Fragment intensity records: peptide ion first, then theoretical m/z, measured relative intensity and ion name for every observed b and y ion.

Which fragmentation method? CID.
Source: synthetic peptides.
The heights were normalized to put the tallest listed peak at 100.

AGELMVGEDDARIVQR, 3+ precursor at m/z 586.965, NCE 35
175.119;1 [y1]
258.108;9 [b3]
258.169;9 [y4(2+)]
303.178;1 [y2]
336.219;1 [y5(2+)]
371.193;25 [b4]
371.738;25 [y6(2+)]
402.246;1 [y3]
429.251;3 [y7(2+)]
486.765;7 [y8(2+)]
502.233;21 [b5]
515.330;2 [y4]
551.286;13 [y9(2+)]
579.797;74 [y10(2+)]
601.301;21 [b6]
622.782;1 [b12(2+)]
629.331;72 [y11(2+)]
658.323;3 [b7]
671.431;1 [y5]
679.324;1 [b13(2+)]
694.851;100 [y12(2+)]
728.859;1 [b14(2+)]
742.468;1 [y6]
751.393;55 [y13(2+)]
787.365;3 [b8]
815.914;12 [y14(2+)]
844.425;7 [y15(2+)]
857.495;1 [y7]
902.392;1 [b9]
972.522;1 [y8]
1017.419;3 [b10]
1088.456;1 [b11]
1244.558;1 [b12]

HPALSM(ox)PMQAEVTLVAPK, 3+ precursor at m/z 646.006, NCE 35
235.119;3 [b2]
244.166;10 [y2]
264.181;1 [y5(2+)]
306.156;1 [b3]
315.203;32 [y3]
327.157;2 [b6(2+)]
364.239;1 [y7(2+)]
375.684;17 [b7(2+)]
414.271;10 [y4]
419.240;2 [b4]
441.204;18 [b8(2+)]
464.279;3 [y9(2+)]
505.233;20 [b9(2+)]
506.272;5 [b5]
527.355;11 [y5]
528.308;9 [y10(2+)]
540.752;36 [b10(2+)]
593.829;6 [y11(2+)]
605.273;34 [b11(2+)]
628.403;37 [y6]
653.308;23 [b6]
654.807;10 [b12(2+)]
705.331;17 [b13(2+)]
715.873;1 [y13(2+)]
727.471;19 [y7]
750.360;2 [b7]
759.389;2 [y14(2+)]
761.873;22 [b14(2+)]
811.407;100 [b15(2+)]
846.926;64 [b16(2+)]
851.449;4 [y16(2+)]
856.514;17 [y8]
881.401;11 [b8]
895.452;3 [b17(2+)]
927.551;26 [y9]
1009.459;4 [b9]
1055.609;31 [y10]
1080.496;2 [b10]
1186.650;1 [y11]
1283.703;1 [y12]
1308.608;1 [b12]
1409.655;1 [b13]

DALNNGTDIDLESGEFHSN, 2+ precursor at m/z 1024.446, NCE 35
300.155;1 [b3]
357.152;4 [y3]
414.198;3 [b4]
504.220;14 [y4]
510.225;1 [y9(2+)]
528.241;8 [b5]
585.263;2 [b6]
624.281;2 [y11(2+)]
633.263;6 [y5]
686.310;4 [b7]
690.284;25 [y6]
732.318;1 [y13(2+)]
777.316;83 [y7]
801.337;11 [b8]
817.850;5 [y15(2+)]
874.872;35 [y16(2+)]
906.359;55 [y8]
914.421;25 [b9]
931.414;39 [y17(2+)]
958.419;30 [b18(2+)]
966.932;14 [y18(2+)]
1019.443;1 [y9]
1029.448;2 [b10]
1134.470;100 [y10]
1142.532;14 [b11]
1247.554;27 [y11]
1271.575;20 [b12]
1358.607;6 [b13]
1362.581;30 [y12]
1415.629;3 [b14]
1463.629;9 [y13]
1520.650;23 [y14]
1544.671;6 [b15]
1634.693;12 [y15]
1691.740;2 [b16]
1748.736;4 [y16]
1828.798;1 [b17]